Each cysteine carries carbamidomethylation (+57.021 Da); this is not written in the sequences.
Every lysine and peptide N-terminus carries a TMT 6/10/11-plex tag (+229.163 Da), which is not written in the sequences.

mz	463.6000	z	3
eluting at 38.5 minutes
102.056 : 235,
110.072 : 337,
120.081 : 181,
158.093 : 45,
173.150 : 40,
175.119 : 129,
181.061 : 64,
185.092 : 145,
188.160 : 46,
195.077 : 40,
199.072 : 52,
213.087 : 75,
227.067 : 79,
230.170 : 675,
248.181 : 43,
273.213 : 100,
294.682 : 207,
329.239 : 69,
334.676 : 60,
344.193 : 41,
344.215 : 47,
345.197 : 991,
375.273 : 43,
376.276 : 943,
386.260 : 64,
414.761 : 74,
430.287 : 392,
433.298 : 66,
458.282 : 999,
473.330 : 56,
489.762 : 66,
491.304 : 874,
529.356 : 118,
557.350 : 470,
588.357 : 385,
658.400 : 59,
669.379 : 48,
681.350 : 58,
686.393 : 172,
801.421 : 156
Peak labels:
376.276 y1+ +K
491.304 y2+ +D
588.357 y3+ +P
294.682 y3++
345.197 b1+ +D
458.282 b2+ +I
557.350 b3+ +V
686.393 b4+ +E
801.421 b5+ +D
430.287 a2+
529.356 a3+
658.400 a4+
185.092 int(DP-CO)
213.087 int(DP)
102.056 immonium E
230.170 intact tag
Peptide candidates:
- DIVEDPDK - 0.90
Mass error: +13.0 ppm
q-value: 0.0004
Protein match: Sarcalumenin (Srl, Q7TQ48)
Protein positions: 369-376
Measured neutral mass: 1387.778 Da
Residues the ladder does not order: none

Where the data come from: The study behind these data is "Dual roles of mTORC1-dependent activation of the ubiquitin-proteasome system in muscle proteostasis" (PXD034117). The material is from Mus musculus. Sample details: material: skeletal muscle. Enzyme: trypsin. MS instrument: Q Exactive HF.